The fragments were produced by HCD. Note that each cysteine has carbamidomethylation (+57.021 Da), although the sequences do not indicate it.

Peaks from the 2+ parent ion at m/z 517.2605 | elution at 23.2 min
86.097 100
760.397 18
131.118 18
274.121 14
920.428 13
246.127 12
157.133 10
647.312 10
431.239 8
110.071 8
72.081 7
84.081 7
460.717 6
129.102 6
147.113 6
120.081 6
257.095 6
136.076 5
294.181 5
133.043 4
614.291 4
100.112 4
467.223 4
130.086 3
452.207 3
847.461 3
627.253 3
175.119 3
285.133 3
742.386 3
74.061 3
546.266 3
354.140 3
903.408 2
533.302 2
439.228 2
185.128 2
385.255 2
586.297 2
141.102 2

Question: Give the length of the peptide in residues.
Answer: The peptide is 8 residues long.

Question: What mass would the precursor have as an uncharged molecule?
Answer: 1032.506 Da. Working: subtract the proton mass 1.00728 from the m/z, then multiply by 2.

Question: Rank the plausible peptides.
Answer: ICLTDHFK
ID confidence: 99%

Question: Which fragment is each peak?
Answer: imm. T (74.06), imm. K-NH3 (84.08), imm. L/I (86.10), imm. H (110.07), imm. F (120.08), y1-H2O (129.10), y1-NH3 (130.09), imm. C(cam) (133.04), y1 (147.11), a2 (246.13), b2 (274.12), internal-HF (285.13), y2 (294.18), internal-TDH (354.14), y3 (431.24), y7-NH3(2+) (452.21), y7(2+) (460.72), internal-LTDH (467.22), y4 (546.27), y5 (647.31), y6-H2O (742.39), y6 (760.40), y7-NH3 (903.41), y7 (920.43)

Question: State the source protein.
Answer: Ubiquitin-fold modifier-conjugating enzyme 1 (UFC1, Q9Y3C8), residues 115 to 122.

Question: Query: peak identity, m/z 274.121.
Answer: The identity of the m/z 274.121 peak is b2: the first 2 residues (IC), charge 1+.